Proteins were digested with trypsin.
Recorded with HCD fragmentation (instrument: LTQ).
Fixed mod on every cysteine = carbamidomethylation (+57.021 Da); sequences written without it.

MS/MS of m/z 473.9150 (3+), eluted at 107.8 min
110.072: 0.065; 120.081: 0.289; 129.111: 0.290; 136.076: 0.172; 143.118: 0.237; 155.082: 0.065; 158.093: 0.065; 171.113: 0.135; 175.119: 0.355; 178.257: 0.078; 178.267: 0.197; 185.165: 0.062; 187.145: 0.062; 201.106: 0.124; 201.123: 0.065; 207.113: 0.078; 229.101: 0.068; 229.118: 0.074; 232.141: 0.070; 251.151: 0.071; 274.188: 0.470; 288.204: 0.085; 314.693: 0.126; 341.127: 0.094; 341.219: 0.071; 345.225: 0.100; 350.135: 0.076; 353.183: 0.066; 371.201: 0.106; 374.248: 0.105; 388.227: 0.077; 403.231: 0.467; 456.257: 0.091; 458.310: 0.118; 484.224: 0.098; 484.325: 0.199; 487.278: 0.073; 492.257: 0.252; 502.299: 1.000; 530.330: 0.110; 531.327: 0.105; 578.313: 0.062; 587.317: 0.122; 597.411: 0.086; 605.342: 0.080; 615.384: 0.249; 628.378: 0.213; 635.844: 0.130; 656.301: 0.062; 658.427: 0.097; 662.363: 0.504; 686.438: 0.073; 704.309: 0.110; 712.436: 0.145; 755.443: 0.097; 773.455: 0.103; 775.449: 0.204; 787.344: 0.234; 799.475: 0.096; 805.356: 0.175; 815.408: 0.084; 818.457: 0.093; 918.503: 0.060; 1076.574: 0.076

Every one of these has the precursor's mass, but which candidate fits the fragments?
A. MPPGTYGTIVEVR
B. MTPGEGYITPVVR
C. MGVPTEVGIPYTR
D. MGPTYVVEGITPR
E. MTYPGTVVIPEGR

A. Tally of matched b and y ions: 10 for A, 2 for B, 2 for C, 1 for D and 2 for E.

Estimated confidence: firm, 99%
Peak assignments:
m/z 136.08: imm Y
m/z 155.08: int(PG)
m/z 158.09: y1-NH3
m/z 175.12: y1
m/z 201.11: a2
m/z 201.12: int(VE-CO)
m/z 229.10: b2
m/z 229.12: int(VE)
m/z 274.19: y2
m/z 353.18: int(PPGT)
m/z 403.23: y3
m/z 484.22: b5
m/z 502.30: y4
m/z 587.32: y11-H2O²⁺
m/z 615.38: y5
m/z 635.84: y12-H2O²⁺
m/z 704.31: b7
m/z 755.44: y7-H2O
m/z 773.46: y7
m/z 787.34: b8-H2O
m/z 805.36: b8
m/z 918.50: y8-H2O
m/z 1076.57: y10-H2O